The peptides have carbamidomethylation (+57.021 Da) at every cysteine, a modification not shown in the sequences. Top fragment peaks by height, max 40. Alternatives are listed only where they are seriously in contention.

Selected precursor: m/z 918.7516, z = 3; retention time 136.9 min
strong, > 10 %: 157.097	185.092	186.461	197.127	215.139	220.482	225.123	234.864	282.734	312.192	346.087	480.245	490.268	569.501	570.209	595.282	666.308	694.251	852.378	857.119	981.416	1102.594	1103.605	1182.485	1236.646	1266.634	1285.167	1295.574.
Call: ELDDDVTESVKDLLSNEDAADDAFK
Match confidence: fairly high, 90%
Mods: none; Formula: C115H180N28O50; Theoretical neutral mass: 2753.2403 Da; Cleavages seen: 6 of 24; Protein: Sodium-dependent neutral amino acid transporter B(0)AT2 (SLC6A15, Q9H2J7); Organism: Homo sapiens; Neutral mass: 2753.233 Da; Order not fixed by the main ion series: E1-L13, S15-N16, D18-A19, A20-D21, D22-K25
Explained peaks: 215.139 [a2] | 225.123 [b2-H2O] | 346.087 [int. DDD] | 480.245 [y4] | 570.209 [b5-H2O] | 666.308 [y6] | 852.378 [y8] | 981.416 [y9] | 1182.485 [y11] | 1295.574 [y12]

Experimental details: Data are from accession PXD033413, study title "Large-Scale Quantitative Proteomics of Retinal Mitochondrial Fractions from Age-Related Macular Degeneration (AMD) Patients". Source organism: Homo sapiens. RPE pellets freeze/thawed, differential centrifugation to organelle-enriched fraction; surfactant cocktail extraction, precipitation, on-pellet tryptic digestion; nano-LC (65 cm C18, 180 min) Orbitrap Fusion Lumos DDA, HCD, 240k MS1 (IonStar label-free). Recorded for this sample: material: retinal pigment epithelium, organelle-enriched fraction; clinical group: no AMD (Minnesota Grading System stage 1). Cleaved with trypsin. The peptides were measured on Orbitrap Fusion Lumos.